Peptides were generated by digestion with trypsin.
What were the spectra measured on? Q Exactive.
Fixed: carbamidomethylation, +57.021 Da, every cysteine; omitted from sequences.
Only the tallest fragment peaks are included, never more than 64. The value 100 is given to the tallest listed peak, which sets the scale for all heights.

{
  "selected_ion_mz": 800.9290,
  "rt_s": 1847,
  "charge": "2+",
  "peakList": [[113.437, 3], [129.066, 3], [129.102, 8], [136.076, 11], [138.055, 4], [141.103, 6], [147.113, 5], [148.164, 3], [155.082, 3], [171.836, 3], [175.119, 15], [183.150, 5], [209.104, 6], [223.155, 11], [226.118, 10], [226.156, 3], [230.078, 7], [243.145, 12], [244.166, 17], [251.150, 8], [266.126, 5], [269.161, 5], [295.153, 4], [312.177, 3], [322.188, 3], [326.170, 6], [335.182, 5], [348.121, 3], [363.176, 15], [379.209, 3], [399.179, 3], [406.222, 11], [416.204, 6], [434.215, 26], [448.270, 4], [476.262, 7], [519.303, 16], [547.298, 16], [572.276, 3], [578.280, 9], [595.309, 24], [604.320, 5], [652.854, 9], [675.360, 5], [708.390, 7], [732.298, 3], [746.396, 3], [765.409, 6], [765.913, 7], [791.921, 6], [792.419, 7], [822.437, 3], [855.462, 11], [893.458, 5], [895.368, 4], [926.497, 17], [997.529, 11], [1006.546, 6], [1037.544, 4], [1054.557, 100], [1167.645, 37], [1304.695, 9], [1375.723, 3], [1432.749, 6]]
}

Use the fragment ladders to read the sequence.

Precursor record: m/z 800.9290 | charge 2+ | neutral mass 1599.843 Da.

Reading from the C-terminal end, the y series starts at water plus a proton (19.018):
y1 175.119: +156.101 = R
y2 312.177: +137.058 = H
y4 595.309: +283.132 = a gap, perhaps P + W
y5 708.390: +113.081 = L/I
y6 855.462: +147.072 = F
y7 926.497: +71.035 = A
y8 997.529: +71.032 = A
y9 1054.557: +57.028 = G
y10 1167.645: +113.088 = L/I
y11 1304.695: +137.050 = H
y12 1375.723: +71.028 = A
y13 1432.749: +57.026 = G
Interval from the last y ion to the full peptide (MH+): 168.10 = a gap, perhaps A + P

b ions, from the N-terminus, starting at a proton (1.007):
b? 226.118: +225.111 = a gap, perhaps P + Q
b? 434.215: +208.097 = a gap, perhaps A + H
b? 547.298: +113.083 = L/I
b? 604.320: +57.022 = G
b? 675.360: +71.040 = A
b? 746.396: +71.036 = A
b? 893.458: +147.062 = F
b? 1006.546: +113.088 = L/I

The steps fix [168.10 Da]GAHLGAAFL[283.132 Da]HR, where a mass stands for residues that they leave open. Mass does not tell L from I, so L stands for either.

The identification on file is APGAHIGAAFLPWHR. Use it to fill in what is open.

AP accounts for the 168.10 gap (calc. 168.090).
PW accounts for the 283.132 gap (calc. 283.132).
Calculated mass 1599.842 Da; observed 1599.843 Da.

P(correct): 0.99
Peaks accounted for: int GA (129.07); a2 (141.10); int PG (155.08); y1 (175.12); int AH (209.10); int HI-CO (223.16); b3 (226.12); int HI (251.15); int GAH (266.13); y2-NH3 (295.15); y2 (312.18); int AHI (322.19); int PGAH (363.18); int GAHI (379.21); a5 (406.22); b5-H2O (416.20); b5 (434.22); int PGAHI (476.26); a6 (519.30); b6 (547.30); y4-NH3 (578.28); y4 (595.31); b7 (604.32); y11++ (652.85); b8 (675.36); y5 (708.39); b9 (746.40); y14++ (765.41); y14++ M+1 (765.91); p-H2O++ (791.92); p-NH3++ (792.42); y6 (855.46); b10 (893.46); y7 (926.50); y8 (997.53); b11 (1006.55); y9 (1054.56); y10 (1167.65); y11 (1304.70); y12 (1375.72); y13 (1432.75)